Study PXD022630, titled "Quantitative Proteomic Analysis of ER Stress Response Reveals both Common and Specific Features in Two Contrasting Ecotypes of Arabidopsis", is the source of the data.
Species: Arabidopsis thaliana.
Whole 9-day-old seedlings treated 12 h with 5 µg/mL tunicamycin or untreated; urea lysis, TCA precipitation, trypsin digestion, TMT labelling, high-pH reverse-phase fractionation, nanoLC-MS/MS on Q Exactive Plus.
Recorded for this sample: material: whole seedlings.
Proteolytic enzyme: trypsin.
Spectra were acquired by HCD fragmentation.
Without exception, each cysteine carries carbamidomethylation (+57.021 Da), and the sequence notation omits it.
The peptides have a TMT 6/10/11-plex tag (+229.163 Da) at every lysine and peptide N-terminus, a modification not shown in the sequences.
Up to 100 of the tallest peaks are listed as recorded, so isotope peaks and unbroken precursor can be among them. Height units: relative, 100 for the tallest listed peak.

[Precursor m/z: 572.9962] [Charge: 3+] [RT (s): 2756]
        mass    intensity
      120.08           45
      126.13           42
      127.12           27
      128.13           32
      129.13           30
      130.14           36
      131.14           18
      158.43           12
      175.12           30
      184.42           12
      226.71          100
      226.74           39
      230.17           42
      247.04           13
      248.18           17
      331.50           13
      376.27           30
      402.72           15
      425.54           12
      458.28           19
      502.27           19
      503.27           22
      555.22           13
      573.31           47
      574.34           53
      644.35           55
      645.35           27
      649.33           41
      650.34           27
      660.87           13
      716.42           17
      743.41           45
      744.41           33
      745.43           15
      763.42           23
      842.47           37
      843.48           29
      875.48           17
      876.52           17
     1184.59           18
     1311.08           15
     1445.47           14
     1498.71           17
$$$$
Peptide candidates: {"VEDAVVLIFAQQR": "secure, 99%"}
Molecular formula: C75[13C]4H130N19[15N]O22 | Calculated monoisotopic mass: 1715.9773 Da | Mass error: -6.1 ppm | Matched intensity: 56% | Bonds covered: 7 of 12 | Precursor neutral mass: 1715.967 Da | Order not shown by the fragments: V1-E2, D3-A4, A10-Q12
Ion assignments: 175.12 is y1 | 502.27 is y4 | 649.33 is y5 | 875.48 is y7 | 458.28 is b2 | 644.35 is b4 | 743.41 is b5 | 842.47 is b6 | 120.08 is Imm-F | 230.17 is whole tag | 126.13 is reporter | 127.12 is reporter | 128.13 is reporter | 129.13 is reporter | 130.14 is reporter | 131.14 is reporter | 645.35 is b4 M+1 | 650.34 is y5 M+1 | 744.41 is b5 M+1 | 745.43 is b5 M+2 | 843.48 is b6 M+1